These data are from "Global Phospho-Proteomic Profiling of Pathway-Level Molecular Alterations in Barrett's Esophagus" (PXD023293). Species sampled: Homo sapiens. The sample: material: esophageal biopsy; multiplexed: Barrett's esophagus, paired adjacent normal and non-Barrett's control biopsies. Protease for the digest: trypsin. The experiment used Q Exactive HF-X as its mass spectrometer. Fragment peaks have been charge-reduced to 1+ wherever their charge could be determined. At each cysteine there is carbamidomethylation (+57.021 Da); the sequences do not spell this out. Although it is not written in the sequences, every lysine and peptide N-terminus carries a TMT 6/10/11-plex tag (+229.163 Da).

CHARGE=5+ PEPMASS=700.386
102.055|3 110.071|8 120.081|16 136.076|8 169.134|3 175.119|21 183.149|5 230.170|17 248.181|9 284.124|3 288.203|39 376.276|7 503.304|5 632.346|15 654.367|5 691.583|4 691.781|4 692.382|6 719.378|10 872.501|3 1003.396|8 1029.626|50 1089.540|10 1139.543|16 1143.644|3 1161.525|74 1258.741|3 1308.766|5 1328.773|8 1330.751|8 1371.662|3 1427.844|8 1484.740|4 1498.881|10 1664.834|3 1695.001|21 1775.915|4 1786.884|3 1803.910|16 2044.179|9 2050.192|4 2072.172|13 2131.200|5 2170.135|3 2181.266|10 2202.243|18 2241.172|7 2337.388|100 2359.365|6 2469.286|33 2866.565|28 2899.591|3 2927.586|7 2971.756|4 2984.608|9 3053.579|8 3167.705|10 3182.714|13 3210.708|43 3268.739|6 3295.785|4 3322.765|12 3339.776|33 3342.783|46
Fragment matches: y19 at 2337.388 | b9 at 1161.525 | y7 at 1029.626 | b26 at 3210.708 | y2 at 288.203 | b21 at 2469.286 | y24 at 2866.565 | y14 at 1695.001 | y1 at 175.119 | cleaved tag at 230.170 | b14 at 1803.910 | F immonium at 120.081 | b4 at 632.346 | a26 at 3182.714 | y12 at 1498.881 | b5 at 719.378 | y27 at 3167.705 | b24 at 2984.608 | Y immonium at 136.076 | y11 at 1427.844 | y10 at 1328.773 | b23 at 2927.586 | b19 at 2241.172 | b3 at 503.304 | a14 at 1775.915 | b12 at 1484.740 | a23 at 2899.591 | b11 at 1371.662 | b14-17 at 1786.884 | b18 at 2170.135 | internal-GPE at 284.124 | E immonium at 102.055
Putative peptide: TATESFASDPILYRPVAVALDTKGPEIR with a sodium ion in place of a proton (+21.982 Da) (unlocalised) [90%]
Protein match: Pyruvate kinase PKM (PKM, P14618) | Taxon: Homo sapiens | Observed mass: 3496.894 Da